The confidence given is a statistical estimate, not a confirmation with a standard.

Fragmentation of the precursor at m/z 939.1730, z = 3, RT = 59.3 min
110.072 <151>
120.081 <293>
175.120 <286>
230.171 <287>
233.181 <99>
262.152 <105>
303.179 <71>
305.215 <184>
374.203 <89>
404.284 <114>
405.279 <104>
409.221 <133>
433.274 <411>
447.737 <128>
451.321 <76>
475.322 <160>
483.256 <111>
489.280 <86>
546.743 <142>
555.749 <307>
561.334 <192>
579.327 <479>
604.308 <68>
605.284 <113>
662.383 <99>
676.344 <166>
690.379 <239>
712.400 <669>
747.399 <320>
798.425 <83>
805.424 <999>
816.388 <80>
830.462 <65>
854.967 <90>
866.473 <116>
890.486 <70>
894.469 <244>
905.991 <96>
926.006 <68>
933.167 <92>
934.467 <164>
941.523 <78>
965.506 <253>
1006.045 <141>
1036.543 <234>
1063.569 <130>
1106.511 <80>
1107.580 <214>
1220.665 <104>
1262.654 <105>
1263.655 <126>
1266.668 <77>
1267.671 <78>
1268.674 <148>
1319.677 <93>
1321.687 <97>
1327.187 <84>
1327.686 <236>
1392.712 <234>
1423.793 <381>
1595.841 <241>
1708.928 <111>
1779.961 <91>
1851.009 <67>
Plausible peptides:
#1 [+304.2071]-QQEGFAAALGDGK[+304.2071]EPEGIFSR (very high)
Modified residues: a TMTpro tag on the N-terminus and a TMTpro tag on K13
Monoisotopic mass: 2814.4798 Da
Mass error: +6.2 ppm
Explained intensity: 70%
Backbone bonds with an ion: 16 of 20
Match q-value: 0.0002
Protein's organism: Mus musculus
Precursor neutral mass: 2814.497 Da
Residues whose order the peaks leave open: G10-D11, G12-K13, P15-E16, G17-I18
Marked peaks: immonium F 120.081; y1 175.120; y2 262.152; whole tag 305.215; a1 405.279; y3 409.221; b1 433.274; b2 561.334; y5 579.327; a3 662.383; b3 690.379; y10^2+ 712.400; b4 747.399; y12^2+ 798.425; y7 805.424; y13^2+ 854.967; a5 866.473; y14^2+ 890.486; b5 894.469; y15^2+ 926.006; precursor-H2O^3+ 933.167; y8 934.467; b13^2+ 941.523; b6 965.506; b14^2+ 1006.045; b7 1036.543; y18^2+ 1063.569; b8 1107.580; b9 1220.665; b19-H2O^2+ 1268.674; b11 1392.712; y10 1423.793; y12 1595.841; y13 1708.928; y14 1779.961; y15 1851.009

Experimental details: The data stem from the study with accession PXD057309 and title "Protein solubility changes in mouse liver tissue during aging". Taxonomy: Mus musculus. Sample conditions: run type: fraction series; material: liver; fraction: 40. The digestion used trypsin. Instrument: Orbitrap Exploris 480; fragmentation: HCD.